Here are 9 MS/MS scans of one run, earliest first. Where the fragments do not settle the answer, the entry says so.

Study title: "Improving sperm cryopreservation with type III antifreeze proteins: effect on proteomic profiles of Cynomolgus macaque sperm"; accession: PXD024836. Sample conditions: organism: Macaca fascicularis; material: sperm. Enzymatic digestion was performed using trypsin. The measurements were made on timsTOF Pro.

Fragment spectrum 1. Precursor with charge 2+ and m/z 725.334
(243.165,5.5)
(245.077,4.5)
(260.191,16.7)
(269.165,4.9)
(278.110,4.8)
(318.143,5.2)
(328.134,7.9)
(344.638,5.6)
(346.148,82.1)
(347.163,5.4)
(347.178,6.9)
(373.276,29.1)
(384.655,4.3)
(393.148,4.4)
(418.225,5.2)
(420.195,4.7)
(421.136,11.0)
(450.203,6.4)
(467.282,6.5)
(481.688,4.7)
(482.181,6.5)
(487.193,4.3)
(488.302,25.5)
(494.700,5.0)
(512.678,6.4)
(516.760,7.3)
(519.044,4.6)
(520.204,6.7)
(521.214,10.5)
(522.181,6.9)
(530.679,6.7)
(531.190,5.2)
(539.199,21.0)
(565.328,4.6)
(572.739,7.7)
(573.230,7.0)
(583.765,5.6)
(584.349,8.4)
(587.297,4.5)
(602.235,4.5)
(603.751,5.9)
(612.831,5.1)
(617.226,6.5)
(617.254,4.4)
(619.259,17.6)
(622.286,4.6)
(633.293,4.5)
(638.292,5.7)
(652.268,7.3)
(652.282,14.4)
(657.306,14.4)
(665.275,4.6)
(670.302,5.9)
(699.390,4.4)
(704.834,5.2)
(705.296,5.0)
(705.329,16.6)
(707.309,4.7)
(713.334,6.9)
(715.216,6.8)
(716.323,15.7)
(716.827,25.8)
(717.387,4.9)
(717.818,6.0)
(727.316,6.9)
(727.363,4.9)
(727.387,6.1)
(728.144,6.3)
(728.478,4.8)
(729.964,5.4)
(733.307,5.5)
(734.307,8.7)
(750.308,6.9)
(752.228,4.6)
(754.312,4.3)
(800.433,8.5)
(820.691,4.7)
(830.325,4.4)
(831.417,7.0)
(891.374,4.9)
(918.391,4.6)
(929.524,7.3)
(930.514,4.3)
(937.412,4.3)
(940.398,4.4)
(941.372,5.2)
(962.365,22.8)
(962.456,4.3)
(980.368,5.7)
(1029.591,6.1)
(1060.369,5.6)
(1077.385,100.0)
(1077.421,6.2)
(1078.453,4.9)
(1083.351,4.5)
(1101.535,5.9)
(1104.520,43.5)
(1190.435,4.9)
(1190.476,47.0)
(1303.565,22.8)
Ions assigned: y2 (260.191), y3 (373.276), y4 (488.302), y6 (717.387), y7 (831.417), y9 (1104.520), b3 (346.148), b5 (619.259), b6 (733.307), b8 (962.365), b8^2 (481.688), b9 (1077.385), b9^2 (539.199), b10 (1190.476), b11 (1303.565), b11^2 (652.282), y2-17 (243.165), b3-18 (328.134), b7-17 (830.325), b9-17 (1060.369), b9-17^2 (530.679), parent-18^2 (716.323), parent-17^2 (716.827)
Proposed sequence: HPE[Dehydrated]SWNNDDILK (more likely than not, 80%)

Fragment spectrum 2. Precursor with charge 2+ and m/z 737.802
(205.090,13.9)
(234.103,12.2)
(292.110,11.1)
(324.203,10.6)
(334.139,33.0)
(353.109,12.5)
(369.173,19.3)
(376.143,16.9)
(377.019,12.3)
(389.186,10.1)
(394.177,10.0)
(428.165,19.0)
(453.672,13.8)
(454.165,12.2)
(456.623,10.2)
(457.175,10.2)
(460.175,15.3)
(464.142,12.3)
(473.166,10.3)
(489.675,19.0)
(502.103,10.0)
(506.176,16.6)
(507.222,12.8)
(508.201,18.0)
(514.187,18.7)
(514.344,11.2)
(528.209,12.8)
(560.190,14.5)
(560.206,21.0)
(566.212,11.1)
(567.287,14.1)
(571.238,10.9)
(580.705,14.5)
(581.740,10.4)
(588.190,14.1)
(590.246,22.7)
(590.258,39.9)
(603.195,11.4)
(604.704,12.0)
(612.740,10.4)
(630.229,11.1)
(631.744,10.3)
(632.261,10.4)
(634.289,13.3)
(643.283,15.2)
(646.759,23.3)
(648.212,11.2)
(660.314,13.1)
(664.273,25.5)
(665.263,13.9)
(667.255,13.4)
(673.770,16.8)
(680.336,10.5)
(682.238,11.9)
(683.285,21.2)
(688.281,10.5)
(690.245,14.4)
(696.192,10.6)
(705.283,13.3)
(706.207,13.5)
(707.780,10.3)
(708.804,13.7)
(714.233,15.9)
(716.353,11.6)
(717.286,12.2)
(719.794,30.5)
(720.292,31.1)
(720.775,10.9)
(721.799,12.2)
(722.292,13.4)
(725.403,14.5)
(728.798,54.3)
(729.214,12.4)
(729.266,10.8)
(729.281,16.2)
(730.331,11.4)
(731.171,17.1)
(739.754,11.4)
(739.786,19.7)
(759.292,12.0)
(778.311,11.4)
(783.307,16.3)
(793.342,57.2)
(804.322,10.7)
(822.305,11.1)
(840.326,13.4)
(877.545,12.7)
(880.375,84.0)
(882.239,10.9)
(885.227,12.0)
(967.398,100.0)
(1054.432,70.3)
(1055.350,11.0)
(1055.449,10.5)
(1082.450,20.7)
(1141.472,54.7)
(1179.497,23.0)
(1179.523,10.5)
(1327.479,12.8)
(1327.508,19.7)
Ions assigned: y7 (793.342), y8 (880.375), y9 (967.398), y10 (1054.432), y11 (1141.472), y11^2 (571.238), y13 (1327.508), y13^2 (664.273), b3 (334.139), b5 (508.201), b9 (840.326), b9-18 (822.305), parent-18^2 (728.798), parent-17^2 (729.281)
Proposed sequence: FGESSSSGTEMNNK (almost certain, 99%)
Chemical formula: C58H91N17O26S

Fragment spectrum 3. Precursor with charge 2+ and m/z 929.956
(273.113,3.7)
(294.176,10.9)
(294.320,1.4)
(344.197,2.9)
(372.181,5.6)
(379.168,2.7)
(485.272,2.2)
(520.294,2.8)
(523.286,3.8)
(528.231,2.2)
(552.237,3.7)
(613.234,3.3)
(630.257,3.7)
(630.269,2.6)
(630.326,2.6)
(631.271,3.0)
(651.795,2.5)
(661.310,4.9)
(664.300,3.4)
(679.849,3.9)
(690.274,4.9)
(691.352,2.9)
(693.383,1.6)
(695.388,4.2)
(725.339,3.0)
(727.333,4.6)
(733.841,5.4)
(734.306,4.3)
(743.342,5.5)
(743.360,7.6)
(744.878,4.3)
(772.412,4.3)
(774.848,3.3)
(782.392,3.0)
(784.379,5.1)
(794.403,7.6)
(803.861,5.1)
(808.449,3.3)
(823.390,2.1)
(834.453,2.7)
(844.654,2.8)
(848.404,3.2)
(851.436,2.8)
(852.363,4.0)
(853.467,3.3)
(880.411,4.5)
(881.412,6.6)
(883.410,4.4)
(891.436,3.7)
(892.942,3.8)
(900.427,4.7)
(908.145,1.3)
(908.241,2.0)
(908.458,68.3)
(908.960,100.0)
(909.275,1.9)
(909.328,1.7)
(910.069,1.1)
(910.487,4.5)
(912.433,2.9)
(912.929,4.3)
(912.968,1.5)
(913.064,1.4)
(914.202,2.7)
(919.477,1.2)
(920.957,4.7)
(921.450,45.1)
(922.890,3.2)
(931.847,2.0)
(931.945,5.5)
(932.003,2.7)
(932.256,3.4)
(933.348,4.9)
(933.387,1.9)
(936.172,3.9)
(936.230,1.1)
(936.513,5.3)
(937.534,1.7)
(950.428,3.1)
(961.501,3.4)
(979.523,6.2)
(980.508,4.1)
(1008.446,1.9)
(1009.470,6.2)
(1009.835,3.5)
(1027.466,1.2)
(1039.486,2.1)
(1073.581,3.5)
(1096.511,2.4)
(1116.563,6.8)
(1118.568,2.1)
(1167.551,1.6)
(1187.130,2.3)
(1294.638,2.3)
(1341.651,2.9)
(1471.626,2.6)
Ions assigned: y2 (294.176), y5 (693.383), y8 (979.523), y9 (1116.563), y11^2 (679.849), b3 (273.113), b4 (372.181), b6 (630.269), b7 (743.360), b8 (880.411), b9 (1008.446), b13^2 (733.841), y8-18 (961.501), y11-17 (1341.651), y15-17^2 (892.942), b6-17 (613.234), b7-18 (725.339), b14-17^2 (774.848), b15-17^2 (848.404), parent-18^2 (920.957), parent-17^2 (921.450)
Proposed sequence: GTNVEELHQSAK[Carbamyl]EVFK (about even, 50%); GTNVEELHQSAKEVFK[Carbamyl] (less likely, 20%)

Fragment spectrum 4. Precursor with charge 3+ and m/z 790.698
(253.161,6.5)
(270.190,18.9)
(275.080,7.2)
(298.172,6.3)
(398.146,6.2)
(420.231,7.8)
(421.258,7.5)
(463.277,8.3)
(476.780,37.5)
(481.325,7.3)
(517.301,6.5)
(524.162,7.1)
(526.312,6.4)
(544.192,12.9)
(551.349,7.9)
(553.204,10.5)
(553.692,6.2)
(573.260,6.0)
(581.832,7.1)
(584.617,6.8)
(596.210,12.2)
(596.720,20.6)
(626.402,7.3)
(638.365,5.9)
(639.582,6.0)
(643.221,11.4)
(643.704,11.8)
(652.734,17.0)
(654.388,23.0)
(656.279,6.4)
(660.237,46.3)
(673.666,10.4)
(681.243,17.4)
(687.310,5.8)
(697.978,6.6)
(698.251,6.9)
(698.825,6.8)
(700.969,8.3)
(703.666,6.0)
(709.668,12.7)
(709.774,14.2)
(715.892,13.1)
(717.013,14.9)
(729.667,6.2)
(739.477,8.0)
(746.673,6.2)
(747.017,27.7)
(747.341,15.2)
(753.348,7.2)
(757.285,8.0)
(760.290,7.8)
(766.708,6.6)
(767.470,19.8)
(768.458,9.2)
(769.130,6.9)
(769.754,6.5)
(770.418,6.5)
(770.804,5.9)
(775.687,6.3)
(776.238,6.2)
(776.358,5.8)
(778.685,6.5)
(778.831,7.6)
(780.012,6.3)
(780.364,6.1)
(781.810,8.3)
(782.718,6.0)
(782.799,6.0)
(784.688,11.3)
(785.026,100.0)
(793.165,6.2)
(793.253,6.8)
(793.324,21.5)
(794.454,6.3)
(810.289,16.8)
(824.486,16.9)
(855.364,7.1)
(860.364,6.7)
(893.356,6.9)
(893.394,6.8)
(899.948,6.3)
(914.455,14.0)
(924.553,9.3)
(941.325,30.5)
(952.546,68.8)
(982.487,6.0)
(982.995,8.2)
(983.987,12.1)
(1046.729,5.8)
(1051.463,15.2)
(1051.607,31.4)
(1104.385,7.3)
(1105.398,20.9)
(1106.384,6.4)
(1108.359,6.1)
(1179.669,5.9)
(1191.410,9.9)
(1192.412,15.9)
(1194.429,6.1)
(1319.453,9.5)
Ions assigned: y4 (544.192), y5 (681.243), y6 (810.289), y7 (941.325), y8 (1104.385), y9 (1191.410), y9^2 (596.210), y10 (1319.453), y10^2 (660.237), y11^2 (709.774), y18^3 (700.969), b2 (270.190), b6 (654.388), b7 (767.470), b8 (824.486), b9 (952.546), b9^2 (476.780), b10 (1051.607), b10^2 (526.312), b11 (1179.669), b17^2 (982.487), y6-17 (793.253), y13-18^2 (793.324), y15-18^2 (893.356), b2-17 (253.161), b10-18^2 (517.301), b11-17^2 (581.832), a7 (739.477), a9 (924.553), parent-18^3 (784.688), parent-17^3 (785.026), internal C[Carbamidomethyl]N (275.080), internal PIS (298.172), internal MEH (398.146), b17^2 M+1 (982.995)
Proposed sequence: IRPISSIGQVQSYMEHHC[Carbamidomethyl]NN (almost certain, 99%)
Chemical formula: C99H156N32O32S2

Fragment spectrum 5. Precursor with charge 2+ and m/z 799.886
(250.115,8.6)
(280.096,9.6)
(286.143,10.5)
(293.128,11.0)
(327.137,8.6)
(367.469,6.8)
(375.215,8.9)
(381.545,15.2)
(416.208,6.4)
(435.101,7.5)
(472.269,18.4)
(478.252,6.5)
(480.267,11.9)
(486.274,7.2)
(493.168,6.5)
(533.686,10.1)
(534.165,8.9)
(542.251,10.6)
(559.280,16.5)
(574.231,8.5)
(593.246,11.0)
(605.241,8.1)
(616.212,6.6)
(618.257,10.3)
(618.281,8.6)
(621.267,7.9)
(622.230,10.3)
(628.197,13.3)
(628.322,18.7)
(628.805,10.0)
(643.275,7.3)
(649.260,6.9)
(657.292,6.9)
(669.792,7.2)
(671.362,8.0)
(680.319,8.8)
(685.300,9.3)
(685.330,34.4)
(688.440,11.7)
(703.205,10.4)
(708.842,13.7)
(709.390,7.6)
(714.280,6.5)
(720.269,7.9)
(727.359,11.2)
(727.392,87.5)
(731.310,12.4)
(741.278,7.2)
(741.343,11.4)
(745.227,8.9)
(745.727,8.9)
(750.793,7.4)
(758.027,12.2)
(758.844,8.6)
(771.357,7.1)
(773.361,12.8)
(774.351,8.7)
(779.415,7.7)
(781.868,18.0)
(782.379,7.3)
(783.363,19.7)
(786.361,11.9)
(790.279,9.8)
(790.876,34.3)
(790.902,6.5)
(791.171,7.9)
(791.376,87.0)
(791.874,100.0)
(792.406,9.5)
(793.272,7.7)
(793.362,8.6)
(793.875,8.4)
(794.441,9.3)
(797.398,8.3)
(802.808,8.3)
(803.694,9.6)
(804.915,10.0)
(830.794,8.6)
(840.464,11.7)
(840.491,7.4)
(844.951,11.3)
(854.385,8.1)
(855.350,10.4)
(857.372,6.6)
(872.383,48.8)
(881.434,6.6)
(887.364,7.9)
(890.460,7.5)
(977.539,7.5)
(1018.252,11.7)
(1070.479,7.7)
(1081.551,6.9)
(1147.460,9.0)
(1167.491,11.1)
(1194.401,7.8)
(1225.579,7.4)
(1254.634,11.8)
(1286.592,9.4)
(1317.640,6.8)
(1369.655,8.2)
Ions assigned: y3 (375.215), y4 (472.269), y7 (727.392), y8 (840.491), y9 (977.539), y11 (1254.634), y12 (1369.655), y12^2 (685.330), b5 (622.230), b7 (872.383), b9 (1070.479), y7-18 (709.390), y9-18^2 (480.267), y13-17^2 (727.359), b6-18 (741.278), b7-18 (854.385), b7-17 (855.350), parent-18^2 (790.876), parent-17^2 (791.376), parent-17^2 M+1 (791.874)
Proposed sequence: QTDYNHLPTGPLDK (almost certain, 99%)
Chemical formula: C70H107N19O24

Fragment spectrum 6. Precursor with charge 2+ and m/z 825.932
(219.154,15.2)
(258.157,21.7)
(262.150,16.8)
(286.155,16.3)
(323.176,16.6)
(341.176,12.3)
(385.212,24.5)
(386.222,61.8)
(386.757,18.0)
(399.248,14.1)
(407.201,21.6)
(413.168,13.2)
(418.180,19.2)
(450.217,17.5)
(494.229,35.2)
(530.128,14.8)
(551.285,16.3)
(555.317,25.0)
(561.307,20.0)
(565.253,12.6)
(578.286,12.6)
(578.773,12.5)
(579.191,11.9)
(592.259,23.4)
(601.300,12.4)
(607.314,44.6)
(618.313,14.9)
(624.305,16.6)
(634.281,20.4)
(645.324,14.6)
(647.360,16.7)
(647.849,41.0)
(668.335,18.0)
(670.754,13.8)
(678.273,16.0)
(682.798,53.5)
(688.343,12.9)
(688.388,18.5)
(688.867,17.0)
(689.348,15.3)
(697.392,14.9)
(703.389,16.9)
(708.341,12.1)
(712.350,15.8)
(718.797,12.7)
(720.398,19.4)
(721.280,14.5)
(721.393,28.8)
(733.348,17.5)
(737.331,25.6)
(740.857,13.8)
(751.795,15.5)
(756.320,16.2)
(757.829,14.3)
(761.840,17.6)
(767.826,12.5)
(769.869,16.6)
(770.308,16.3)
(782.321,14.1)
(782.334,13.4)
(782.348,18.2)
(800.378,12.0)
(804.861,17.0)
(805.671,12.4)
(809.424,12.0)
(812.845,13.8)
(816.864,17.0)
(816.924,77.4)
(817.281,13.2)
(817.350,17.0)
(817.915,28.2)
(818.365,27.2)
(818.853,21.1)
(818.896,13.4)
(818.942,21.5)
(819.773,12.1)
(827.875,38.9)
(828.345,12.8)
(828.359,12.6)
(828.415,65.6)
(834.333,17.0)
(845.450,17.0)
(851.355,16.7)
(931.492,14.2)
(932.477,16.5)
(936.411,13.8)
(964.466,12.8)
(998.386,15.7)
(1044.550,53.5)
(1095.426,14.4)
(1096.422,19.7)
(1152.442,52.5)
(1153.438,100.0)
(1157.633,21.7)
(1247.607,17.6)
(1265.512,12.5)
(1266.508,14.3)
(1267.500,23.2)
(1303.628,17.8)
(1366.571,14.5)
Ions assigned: y2 (262.150), y6 (688.388), y8 (931.492), y9 (1044.550), y10 (1157.633), y11^2 (647.849), y12^2 (697.392), b4 (494.229), b5 (607.314), b6 (720.398), y12-17^2 (688.867), b6-17 (703.389), parent-18^2 (816.924)
Proposed sequence: EQVHLIQN[Deamidated]AIIESR (more likely than not, 80%); EQVHLIQ[Deamidated]NAIIESR (less likely, 15%)

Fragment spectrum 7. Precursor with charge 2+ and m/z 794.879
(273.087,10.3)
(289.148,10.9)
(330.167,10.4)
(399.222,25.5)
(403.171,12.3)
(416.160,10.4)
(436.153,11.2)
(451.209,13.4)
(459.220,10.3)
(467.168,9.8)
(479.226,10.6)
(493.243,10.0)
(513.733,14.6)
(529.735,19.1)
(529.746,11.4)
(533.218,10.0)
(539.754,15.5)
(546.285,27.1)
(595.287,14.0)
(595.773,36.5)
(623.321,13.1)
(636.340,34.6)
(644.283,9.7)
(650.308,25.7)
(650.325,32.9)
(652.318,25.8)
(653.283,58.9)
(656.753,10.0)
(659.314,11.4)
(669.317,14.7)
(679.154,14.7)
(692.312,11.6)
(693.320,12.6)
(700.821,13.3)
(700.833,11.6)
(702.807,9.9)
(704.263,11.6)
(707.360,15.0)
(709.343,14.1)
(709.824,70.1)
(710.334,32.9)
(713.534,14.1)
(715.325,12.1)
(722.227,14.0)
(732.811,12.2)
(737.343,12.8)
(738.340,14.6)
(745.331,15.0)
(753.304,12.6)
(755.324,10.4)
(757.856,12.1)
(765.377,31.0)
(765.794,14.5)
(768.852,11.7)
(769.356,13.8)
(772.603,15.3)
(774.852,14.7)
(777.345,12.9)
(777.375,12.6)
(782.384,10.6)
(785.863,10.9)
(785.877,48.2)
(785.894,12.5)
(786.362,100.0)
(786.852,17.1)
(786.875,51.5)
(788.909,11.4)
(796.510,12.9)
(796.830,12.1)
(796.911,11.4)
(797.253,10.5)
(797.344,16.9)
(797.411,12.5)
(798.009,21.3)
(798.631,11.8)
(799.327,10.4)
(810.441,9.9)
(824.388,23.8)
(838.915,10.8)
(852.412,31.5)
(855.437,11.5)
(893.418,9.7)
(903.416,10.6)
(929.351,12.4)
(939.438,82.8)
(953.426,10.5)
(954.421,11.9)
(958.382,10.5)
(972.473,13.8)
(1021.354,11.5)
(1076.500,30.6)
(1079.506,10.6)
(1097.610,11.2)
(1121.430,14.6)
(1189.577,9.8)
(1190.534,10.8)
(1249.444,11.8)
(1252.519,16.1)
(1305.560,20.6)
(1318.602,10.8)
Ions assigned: y5 (636.340), y6 (765.377), y7 (852.412), y8 (939.438), y9 (1076.500), y10 (1190.534), y10^2 (595.773), y11 (1305.560), y11^2 (653.283), y12^2 (709.824), b4 (399.222), b6 (650.325), b7 (737.343), b8 (824.388), b9 (953.426), y9-18^2 (529.746), y11-18^2 (644.283), y12-18^2 (700.833), y13-17^2 (757.856), parent-18^2 (785.877), parent-17^2 (786.362), b9 M+1 (954.421)
Proposed sequence: GLLDNHSSEFNVTR (almost certain, 99%)
Chemical formula: C67H105N21O24

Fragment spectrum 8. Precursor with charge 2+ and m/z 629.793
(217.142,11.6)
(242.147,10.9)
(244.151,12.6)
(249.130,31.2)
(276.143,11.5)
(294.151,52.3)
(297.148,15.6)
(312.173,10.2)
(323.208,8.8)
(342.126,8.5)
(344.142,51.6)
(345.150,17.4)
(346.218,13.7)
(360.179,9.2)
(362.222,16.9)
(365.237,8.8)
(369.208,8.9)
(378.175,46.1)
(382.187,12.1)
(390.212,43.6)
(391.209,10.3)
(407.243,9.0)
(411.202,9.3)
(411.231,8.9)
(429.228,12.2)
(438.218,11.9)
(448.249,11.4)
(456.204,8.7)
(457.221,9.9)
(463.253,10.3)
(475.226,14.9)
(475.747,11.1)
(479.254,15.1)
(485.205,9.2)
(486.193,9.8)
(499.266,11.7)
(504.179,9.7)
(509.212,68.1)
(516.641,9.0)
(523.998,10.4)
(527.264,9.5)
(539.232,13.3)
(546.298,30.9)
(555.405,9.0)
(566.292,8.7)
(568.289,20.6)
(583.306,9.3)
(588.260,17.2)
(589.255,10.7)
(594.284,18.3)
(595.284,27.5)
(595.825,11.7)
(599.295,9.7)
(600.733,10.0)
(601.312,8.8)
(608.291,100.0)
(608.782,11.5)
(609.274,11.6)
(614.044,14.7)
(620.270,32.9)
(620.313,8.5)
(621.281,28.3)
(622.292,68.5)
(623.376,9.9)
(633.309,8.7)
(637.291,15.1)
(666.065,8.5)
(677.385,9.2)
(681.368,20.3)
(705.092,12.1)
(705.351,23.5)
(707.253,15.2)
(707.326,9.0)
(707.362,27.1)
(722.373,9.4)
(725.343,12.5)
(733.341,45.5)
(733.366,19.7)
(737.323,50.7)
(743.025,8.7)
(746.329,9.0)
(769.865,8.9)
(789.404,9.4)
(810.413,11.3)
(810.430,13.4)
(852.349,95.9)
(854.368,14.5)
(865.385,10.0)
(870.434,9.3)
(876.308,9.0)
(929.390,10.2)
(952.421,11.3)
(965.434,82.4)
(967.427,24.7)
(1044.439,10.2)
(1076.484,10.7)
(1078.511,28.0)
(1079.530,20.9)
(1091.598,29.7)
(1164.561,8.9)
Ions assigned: y3 (378.175), y4 (509.212), y5 (622.292), y6 (737.323), y7 (852.349), y8 (965.434), y9 (1078.511), b2 (294.151), b3 (407.243), b5 (637.291), b2-18 (276.143), parent-17^2 (621.281), internal LDD (344.142), internal ILDD (457.221)
Proposed sequence: [Carbamyl]-HILDDIMC[Carbamidomethyl]AK (highly likely, 90%)
Chemical formula: C52H87N15O17S2

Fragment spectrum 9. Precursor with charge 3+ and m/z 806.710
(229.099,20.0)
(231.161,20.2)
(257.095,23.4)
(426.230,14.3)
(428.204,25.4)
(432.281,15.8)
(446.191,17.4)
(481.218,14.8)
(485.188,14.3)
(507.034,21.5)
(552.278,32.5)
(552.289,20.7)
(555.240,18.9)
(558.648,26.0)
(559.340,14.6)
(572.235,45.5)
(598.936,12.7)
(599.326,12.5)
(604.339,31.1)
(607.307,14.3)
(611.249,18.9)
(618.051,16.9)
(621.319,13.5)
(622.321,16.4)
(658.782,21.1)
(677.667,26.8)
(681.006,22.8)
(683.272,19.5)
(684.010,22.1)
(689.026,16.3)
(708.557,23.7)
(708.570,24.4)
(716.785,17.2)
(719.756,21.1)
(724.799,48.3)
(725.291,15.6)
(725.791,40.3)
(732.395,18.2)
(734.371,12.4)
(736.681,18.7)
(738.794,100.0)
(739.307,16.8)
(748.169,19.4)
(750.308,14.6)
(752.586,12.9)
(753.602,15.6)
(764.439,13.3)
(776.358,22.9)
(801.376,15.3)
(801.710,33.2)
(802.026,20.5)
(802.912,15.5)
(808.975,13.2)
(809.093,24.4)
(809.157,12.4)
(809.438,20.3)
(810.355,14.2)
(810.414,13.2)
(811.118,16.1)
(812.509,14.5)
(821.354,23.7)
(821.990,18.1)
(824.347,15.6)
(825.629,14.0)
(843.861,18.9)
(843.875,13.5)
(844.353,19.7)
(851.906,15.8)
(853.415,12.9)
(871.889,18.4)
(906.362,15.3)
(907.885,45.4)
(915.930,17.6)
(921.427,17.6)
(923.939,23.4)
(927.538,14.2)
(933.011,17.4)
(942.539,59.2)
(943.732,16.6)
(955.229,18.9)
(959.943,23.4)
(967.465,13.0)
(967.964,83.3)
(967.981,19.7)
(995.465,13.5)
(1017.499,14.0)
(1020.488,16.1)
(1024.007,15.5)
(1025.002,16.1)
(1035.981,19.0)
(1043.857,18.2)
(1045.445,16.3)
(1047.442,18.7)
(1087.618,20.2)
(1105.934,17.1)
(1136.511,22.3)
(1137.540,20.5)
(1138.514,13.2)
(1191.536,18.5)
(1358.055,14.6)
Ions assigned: y5 (604.339), y6 (732.395), y8 (942.539), y12^2 (734.371), y13^2 (802.912), y15^2 (923.939), y16^2 (967.465), y17^2 (1024.007), b2 (257.095), b5 (572.235), b11^2 (658.782), b12^2 (738.794), b14^2 (843.875), b15^2 (907.885), b19^2 (1136.511), b6-17 (683.272), b9-17 (1047.442), a2 (229.099)
Proposed sequence: C[Pyro-carbamidomethyl]LDLSQNHLDHC[Carbamidomethyl]PLQIC[Carbamidomethyl]ALK (more likely than not, 75%)